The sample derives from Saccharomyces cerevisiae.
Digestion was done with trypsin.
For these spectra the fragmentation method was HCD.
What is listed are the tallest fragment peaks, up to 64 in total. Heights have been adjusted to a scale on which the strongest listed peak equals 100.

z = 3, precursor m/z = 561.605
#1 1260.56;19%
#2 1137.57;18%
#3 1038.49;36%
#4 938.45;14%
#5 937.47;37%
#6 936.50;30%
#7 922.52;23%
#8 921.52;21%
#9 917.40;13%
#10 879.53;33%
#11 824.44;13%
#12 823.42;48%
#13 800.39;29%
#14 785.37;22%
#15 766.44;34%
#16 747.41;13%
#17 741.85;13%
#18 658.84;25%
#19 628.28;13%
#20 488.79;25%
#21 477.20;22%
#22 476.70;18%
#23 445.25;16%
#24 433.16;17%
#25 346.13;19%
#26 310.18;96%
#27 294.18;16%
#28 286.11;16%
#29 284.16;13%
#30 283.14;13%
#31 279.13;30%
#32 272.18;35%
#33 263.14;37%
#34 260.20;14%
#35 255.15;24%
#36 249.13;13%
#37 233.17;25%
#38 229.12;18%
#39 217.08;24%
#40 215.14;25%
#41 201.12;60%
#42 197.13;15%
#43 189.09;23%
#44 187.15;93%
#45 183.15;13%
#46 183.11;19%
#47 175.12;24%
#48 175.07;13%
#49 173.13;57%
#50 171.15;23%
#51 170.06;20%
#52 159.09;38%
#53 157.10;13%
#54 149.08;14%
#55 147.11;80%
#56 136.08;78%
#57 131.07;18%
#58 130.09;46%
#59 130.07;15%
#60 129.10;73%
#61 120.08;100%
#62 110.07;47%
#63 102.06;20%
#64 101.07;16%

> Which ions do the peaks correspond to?
imm(E) (102.06), imm(H) (110.07), imm(F) (120.08), y1-H2O (129.10), y1-NH3 (130.09), imm(Y) (136.08), y1 (147.11), a2 (173.13), b2-H2O (183.11), b2 (201.12), y2 (310.18), SEE internal (346.13), SSEE internal (433.16), y12++ (741.85), y13++ (785.37), y6 (800.39), y8 (1038.49), y9 (1137.57)

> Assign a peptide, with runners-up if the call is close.
ISSEEVTHFIDDYK
How sure: secure, 99%

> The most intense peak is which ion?
That peak, m/z 120.08, is imm(F): the immonium ion of phenylalanine.

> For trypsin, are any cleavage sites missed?
Missed sites: 0.